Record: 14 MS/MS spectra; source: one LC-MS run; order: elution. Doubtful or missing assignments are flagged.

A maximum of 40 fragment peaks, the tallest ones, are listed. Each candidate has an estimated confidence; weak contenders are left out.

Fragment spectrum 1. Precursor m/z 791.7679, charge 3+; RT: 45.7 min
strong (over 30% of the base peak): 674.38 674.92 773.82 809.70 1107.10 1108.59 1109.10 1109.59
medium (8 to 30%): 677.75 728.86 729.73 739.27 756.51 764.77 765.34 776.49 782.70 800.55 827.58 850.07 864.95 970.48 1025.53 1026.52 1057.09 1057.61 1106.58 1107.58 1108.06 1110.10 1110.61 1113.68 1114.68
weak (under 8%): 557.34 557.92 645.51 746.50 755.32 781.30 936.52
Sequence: (+304.21)-EYTTPEPHPSGARPPK(+304.21) via the M+1 peak 70%
Assignments: 557.34 y8++ | 645.51 y3 | 674.38 y10++ | 739.27 y11++ | 781.30 b4-H2O | 970.48 y15++ | 1025.53 b6 | 1026.52 b6 M+1 | 1113.68 y8 | 1114.68 y8 M+1

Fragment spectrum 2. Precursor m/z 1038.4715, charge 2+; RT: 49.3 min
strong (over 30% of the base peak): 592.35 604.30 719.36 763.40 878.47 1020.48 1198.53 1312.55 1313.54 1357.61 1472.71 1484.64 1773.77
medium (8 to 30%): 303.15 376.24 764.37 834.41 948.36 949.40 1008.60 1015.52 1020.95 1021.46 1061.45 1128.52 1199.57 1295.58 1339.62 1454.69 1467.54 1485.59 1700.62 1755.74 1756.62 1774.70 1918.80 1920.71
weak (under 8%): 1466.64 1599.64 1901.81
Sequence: (+304.21)-ATN(+0.98)GDNHLGGDDWDQR 98%
Assignments: 303.15 y2 | 376.24 b1 | 592.35 b3 | 604.30 y4 | 719.36 y5 | 764.37 b5 | 834.41 y6 | 878.47 b6 | 948.36 y8 | 949.40 y8 M+1 | 1015.52 b7 | 1061.45 y9 | 1128.52 b8 | 1198.53 y10 | 1199.57 y10 M+1 | 1295.58 y11-NH3 | 1312.55 y11 | 1339.62 b11-H2O | 1357.61 b11 | 1454.69 b12-H2O | 1466.64 y13-H2O | 1467.54 y13-NH3 | 1472.71 b12 | 1484.64 y13 | 1485.59 y13 M+1 | 1599.64 y14 | 1700.62 y15 | 1755.74 b14-H2O | 1756.62 b14-H2O M+1 | 1773.77 b14 | 1774.70 b14 M+1 | 1901.81 b15

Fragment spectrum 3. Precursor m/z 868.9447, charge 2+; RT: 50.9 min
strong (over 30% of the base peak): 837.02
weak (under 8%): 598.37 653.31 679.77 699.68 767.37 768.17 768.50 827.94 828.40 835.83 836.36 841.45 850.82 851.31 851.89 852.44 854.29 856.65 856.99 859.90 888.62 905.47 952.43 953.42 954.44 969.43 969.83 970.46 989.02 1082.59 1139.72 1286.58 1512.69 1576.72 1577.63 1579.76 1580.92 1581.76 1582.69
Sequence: (+304.21)-AFEDGENAM(+15.99)K(+304.21) via the M+1 peak 30%
Assignments: 598.37 y2 | 767.37 b4 | 768.17 b4 M+1 | 953.42 b6 | 954.44 b6 M+1 | 969.43 y6

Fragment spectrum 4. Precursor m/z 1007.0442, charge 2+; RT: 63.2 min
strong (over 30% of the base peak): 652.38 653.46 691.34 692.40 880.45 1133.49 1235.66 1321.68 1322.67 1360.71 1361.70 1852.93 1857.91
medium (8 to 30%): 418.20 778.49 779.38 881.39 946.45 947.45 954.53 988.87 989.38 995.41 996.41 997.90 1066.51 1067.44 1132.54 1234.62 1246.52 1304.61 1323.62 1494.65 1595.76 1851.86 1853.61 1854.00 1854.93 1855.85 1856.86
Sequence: (+304.21)-LTGDSPAADIDGSGK(+304.21) via the M+1 peak 99%
Assignments: 418.20 b1 | 652.38 y4 | 653.46 y4 M+1 | 691.34 b4 | 692.40 b4 M+1 | 778.49 b5 | 880.45 y6 | 881.39 y6 M+1 | 946.45 b7 | 995.41 y7 | 1066.51 y8 | 1132.54 b9 | 1234.62 y10 | 1304.61 y11-NH3 | 1321.68 y11 | 1360.71 b11

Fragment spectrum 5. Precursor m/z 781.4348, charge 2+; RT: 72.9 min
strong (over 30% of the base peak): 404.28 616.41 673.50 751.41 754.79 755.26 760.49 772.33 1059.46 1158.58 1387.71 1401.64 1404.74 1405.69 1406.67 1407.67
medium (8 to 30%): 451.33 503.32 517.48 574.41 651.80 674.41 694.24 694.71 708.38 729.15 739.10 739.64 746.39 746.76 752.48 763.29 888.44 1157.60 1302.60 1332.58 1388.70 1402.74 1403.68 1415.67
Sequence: (+304.21)-VVAVHGWFADR via the M+1 peak 99%
Assignments: 404.28 b1 | 503.32 b2 | 574.41 b3 | 673.50 b4 | 694.24 y5 or b10++ | 751.41 y6 | 752.48 y6 M+1 | 772.33 p-H2O++ | 888.44 y7 | 1157.60 y10

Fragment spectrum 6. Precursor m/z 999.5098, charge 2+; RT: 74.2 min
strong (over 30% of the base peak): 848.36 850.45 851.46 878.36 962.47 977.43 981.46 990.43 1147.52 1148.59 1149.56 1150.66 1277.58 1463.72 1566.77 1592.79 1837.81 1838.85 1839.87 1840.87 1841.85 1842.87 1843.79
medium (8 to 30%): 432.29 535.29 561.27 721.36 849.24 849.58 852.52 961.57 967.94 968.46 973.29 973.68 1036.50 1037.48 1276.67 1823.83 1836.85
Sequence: (+304.21)-TESVEWLGTEEGLSR via the M+1 peak 99%
Assignments: 432.29 y4 | 535.29 b2 | 561.27 y5 | 721.36 b4 | 848.36 y8 | 849.24 y8 M+1 | 850.45 b5 | 961.57 y9 | 990.43 p-H2O++ | 1036.50 b6 | 1147.52 y10 | 1276.67 y11

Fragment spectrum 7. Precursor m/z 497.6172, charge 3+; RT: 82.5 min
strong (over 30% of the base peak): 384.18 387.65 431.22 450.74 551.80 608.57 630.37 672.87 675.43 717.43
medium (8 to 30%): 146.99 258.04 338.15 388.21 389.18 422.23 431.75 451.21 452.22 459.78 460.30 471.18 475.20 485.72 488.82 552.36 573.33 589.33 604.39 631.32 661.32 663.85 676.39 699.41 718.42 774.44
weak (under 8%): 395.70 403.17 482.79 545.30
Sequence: (+304.21)-AVEAVSGALLEQ 99%
Assignments: 146.99 y1 | 258.04 y2-H2O | 422.23 b6-H2O++ | 431.22 b6++ | 450.74 b7-H2O++ | 459.78 b7++ | 475.20 b2 | 551.80 b9++ | 573.33 y5 | 604.39 b3 | 608.57 b10++ | 630.37 y6 | 631.32 y6 M+1 | 672.87 b11++ | 675.43 b4 | 676.39 b4 M+1 | 717.43 y7 | 718.42 y7 M+1 | 774.44 b5

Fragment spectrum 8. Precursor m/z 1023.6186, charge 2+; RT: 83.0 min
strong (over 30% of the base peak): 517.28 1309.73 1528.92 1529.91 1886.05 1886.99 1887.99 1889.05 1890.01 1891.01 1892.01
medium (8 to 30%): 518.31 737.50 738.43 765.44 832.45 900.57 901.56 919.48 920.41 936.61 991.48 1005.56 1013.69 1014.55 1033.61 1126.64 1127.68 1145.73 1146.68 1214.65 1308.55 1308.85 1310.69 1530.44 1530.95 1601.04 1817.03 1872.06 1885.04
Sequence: (+304.21)-K(+304.21)YLLSSLDASLAR via the M+1 peak 99%
Assignments: 517.28 y5 | 518.31 y5 M+1 | 737.50 b1 | 738.43 b1 M+1 | 832.45 y8 | 900.57 b2 | 919.48 y9 | 1013.69 b3 | 1126.64 b4 | 1145.73 y11 | 1308.85 y12 | 1528.92 b8

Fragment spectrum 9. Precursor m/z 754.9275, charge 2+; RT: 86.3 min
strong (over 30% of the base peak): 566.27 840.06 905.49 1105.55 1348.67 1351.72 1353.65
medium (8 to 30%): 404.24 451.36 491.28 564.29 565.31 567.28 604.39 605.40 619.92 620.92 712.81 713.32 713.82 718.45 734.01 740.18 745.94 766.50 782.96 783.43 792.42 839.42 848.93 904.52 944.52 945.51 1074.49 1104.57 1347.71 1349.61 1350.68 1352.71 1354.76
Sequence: (+304.21)-VSLPGADELFR via the M+1 peak 50%
Assignments: 404.24 b1 | 491.28 b2 | 564.29 y4 | 604.39 b3 | 605.40 b3 M+1 | 904.52 y8 | 944.52 b7 | 1104.57 y10

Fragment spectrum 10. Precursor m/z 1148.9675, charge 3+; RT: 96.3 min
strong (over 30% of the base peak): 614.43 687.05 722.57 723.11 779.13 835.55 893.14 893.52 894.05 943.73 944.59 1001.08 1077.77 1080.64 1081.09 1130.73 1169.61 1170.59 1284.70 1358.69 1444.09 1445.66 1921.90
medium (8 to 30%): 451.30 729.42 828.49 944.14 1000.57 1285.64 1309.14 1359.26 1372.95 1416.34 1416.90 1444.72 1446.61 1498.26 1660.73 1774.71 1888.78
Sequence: unknown

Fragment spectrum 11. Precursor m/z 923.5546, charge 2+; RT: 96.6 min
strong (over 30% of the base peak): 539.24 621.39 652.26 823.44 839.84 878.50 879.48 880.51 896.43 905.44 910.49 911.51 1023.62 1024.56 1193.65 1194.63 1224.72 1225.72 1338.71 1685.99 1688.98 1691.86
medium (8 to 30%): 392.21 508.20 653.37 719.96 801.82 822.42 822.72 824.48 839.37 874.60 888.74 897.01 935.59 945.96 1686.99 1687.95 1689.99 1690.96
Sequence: (+304.21)-SFIGLLSSDIGK(+304.21) via the M+1 peak 99%
Assignments: 392.21 b1 | 508.20 y2 | 539.24 b2 | 621.39 y3 | 652.26 b3 | 822.42 b5 | 823.44 y5 | 824.48 y5 M+1 | 910.49 y6 | 935.59 b6 | 1023.62 y7 | 1024.56 y7 M+1 | 1193.65 y9 | 1224.72 b9

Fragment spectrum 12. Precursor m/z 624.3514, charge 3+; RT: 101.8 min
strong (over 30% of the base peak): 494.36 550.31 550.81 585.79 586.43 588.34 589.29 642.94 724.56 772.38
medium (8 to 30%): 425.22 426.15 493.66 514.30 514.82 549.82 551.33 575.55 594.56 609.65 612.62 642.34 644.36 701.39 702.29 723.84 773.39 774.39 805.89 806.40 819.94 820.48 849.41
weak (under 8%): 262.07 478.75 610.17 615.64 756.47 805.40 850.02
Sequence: (+304.21)-AVLPDWLALYYSR 90%
Assignments: 262.07 y2 | 425.22 y3 | 426.15 y3 M+1 | 493.66 b6++ | 550.31 b7++ | 585.79 b8++ | 588.34 y4 or b3 | 642.34 y10++ or b9++ | 701.39 y5 | 723.84 b10++ | 772.38 y6 | 805.40 b11++

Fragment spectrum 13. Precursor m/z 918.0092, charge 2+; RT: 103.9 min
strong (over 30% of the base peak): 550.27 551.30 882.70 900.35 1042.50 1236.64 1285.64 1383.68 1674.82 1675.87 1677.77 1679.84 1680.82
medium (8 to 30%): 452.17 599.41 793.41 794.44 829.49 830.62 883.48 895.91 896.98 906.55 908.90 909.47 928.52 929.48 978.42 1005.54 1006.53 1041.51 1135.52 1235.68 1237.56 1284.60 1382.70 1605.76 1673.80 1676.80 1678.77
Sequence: (+304.21)-FFTEVLGADLVYR via the M+1 peak 99%
Assignments: 452.17 b1 | 550.27 y4 | 599.41 b2 | 793.41 y7 | 829.49 b4 | 830.62 b4 M+1 | 906.55 y8 | 909.47 p-NH3++ | 928.52 b5 | 1005.54 y9 | 1041.51 b6 | 1235.68 y11 | 1284.60 b9 | 1382.70 y12

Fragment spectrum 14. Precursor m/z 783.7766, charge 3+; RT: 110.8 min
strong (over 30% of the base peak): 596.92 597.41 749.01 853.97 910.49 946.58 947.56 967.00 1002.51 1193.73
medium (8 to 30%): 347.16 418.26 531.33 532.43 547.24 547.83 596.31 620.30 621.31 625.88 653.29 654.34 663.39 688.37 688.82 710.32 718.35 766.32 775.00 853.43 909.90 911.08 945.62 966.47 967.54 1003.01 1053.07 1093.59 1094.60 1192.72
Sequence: (+304.21)-TSNIVTAAELAC(+57.02)GLLLATAR 60%
Assignments: 347.16 y3 | 418.26 y4 | 531.33 y5 | 653.29 b10++ | 688.37 b11++ | 766.32 y15++ | 853.43 b14++ | 910.49 b15++ | 967.00 b16++ | 1002.51 b17++ | 1053.07 b18++

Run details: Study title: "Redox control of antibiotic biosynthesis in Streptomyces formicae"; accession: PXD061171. The sample was prepared from Streptomyces formicae. The study examines how the formicamycin biosynthetic gene cluster in Streptomyces formicae is regulated by its pathway-specific regulators, including the redox-sensitive MarR-family repressor ForJ. Whole-cell proteomics compared wild type with a forJ deletion mutant grown on solid medium, using TMT16plex multiplexing with high-pH reversed-phase fractionation. Sample conditions: material: whole-cell biomass; medium: SFM agar; time: 5 days growth. Protease: trypsin. Run on Orbitrap Eclipse, fragmented with CID. Low-resolution MS/MS; allow 0.5 m/z on fragment masses.